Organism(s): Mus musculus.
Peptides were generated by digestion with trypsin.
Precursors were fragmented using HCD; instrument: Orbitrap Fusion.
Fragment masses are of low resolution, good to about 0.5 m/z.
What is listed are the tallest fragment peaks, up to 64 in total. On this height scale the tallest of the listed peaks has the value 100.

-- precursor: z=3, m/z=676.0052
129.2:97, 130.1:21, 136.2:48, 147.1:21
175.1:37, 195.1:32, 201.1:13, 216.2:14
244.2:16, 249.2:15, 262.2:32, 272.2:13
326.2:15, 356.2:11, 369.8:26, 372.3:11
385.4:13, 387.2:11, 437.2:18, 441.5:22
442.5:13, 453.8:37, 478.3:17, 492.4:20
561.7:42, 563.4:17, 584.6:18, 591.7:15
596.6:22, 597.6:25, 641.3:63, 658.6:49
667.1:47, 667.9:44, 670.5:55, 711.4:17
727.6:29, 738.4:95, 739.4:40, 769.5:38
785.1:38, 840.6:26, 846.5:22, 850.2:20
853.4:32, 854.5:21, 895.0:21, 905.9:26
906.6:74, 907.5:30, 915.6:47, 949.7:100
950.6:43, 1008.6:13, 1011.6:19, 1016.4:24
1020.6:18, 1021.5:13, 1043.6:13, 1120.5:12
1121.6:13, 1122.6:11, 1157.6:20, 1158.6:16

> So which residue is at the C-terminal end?
Arginine, i.e. R.

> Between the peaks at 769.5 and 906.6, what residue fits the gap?
Observed difference: 137.1. Matching residue: histidine (H). Residue mass: 137.1.

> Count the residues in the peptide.
Residues: 17.

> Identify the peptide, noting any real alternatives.
KSLEDAAEYIHKAEHER, near certain

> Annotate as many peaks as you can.
- y1+, 175.1
- y3+, 441.5
- y5+, 641.3
- y6+, 769.5
- y6++, 385.4
- y7+, 906.6
- y7++, 453.8
- y12++, 727.6
- y13++, 785.1
- y15++, 905.9
- y16++, 949.7
- b2+, 216.2
- b10+, 1120.5
- y14-H2O++, 840.6
- prec-H2O+++, 670.5
- imm. Y, 136.2
- y7+ M+1, 907.5

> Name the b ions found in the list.
b2 and b10.